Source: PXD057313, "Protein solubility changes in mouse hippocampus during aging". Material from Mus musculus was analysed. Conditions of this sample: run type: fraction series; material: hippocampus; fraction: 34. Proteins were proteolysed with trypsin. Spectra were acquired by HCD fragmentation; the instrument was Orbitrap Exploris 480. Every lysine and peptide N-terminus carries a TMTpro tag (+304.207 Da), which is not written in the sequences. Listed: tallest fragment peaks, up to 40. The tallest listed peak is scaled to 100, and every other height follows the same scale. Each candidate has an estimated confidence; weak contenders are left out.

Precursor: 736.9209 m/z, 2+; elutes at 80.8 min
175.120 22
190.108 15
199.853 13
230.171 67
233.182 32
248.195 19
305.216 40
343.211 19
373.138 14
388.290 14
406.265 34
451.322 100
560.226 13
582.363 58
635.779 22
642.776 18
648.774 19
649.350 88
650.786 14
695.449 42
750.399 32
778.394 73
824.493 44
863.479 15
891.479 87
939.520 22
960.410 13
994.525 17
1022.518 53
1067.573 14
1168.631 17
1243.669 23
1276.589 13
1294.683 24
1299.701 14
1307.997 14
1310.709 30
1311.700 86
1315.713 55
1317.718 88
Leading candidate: TQDELMK
Confidence: very strong
Precursor error: +4.8 ppm; Bond coverage: 6 of 6; Residues whose order the peaks leave open: none
Marked peaks:
intact tag	305.216
int(QDE)	373.138
b1	406.265
y1	451.322
y2	582.363
b3	649.350
y3	695.449
a4	750.399
b4	778.394
y4	824.493
a5	863.479
b5	891.479
y5	939.520
a6	994.525
b6	1022.518
y6	1067.573